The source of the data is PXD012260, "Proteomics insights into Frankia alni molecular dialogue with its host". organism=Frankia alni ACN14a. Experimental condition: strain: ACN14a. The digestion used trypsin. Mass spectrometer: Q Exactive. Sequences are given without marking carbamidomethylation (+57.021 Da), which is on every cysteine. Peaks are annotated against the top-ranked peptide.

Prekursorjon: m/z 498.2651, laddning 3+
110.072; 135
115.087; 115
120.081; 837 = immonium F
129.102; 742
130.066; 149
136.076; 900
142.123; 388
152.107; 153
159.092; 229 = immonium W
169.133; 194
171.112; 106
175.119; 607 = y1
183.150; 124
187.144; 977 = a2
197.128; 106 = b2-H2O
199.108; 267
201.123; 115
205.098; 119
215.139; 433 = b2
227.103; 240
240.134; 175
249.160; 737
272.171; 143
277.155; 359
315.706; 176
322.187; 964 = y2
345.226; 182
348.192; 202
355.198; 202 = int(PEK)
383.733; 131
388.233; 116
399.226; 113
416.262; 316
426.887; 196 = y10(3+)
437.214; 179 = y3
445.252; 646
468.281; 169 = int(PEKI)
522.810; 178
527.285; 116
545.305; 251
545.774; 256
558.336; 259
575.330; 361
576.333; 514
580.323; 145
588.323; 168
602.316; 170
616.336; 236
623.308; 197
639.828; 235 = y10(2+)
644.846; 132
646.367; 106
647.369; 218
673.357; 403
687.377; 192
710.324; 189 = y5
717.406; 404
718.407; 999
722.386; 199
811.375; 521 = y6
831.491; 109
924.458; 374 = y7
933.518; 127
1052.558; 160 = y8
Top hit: LTPEKITSWDFR (99%)
PTMs: none
Formula: C69H105N17O20
Calculated mass: 1491.7722 Da
Precursor error: +0.9 ppm
Explained intensity: 33%
Neutral mass: 1491.773 Da
Order taken from the database: L1-T2, P3-E4, S8-W9
Likely co-fragmented peptide: YLAAPVFGR/2 at m/z 497.28, with 277.155 b2; 348.192 b3; 575.330 y5; 646.367 y6; 717.406 y7